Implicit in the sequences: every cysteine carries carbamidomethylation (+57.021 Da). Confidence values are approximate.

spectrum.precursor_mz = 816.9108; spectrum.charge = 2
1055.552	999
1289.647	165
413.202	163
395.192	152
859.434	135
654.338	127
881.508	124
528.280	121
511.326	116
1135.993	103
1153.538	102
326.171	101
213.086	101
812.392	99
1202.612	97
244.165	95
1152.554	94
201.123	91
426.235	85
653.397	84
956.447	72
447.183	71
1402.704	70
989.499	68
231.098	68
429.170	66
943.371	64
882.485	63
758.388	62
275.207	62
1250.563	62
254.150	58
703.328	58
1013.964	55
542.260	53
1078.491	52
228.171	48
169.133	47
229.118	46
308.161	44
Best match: ETISFPVTSCPVAPK, probability 0.90
Calculated monoisotopic mass: 1631.8229 Da; Mass error: -9.7 ppm; Share of listed intensity explained: 53%; Backbone bonds with an ion: 8 of 14; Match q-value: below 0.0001; Species: Cricetulus griseus; Stretches of unproven order: E1-T2, P6-V7, S9-C10, P11-A13, P14-K15
Assignments: 1055.552 y10; 1289.647 y12; 413.202 b4-18; 859.434 y8; 528.280 y10^2; 511.326 y5; 326.171 b3-18; 213.086 b2-18; 1202.612 y11; 244.165 y2; 201.123 IS internal; 231.098 b2; 758.388 y7

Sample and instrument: The sample was sourced from Cricetulus griseus. Sample details: strain: CHO-K1 (monoclonal antibody producing); material: cells; medium: SFM-II; treatment: 37 °C (no shift). Protein cleavage by trypsin. Instrument: Orbitrap Eclipse; fragmentation: HCD.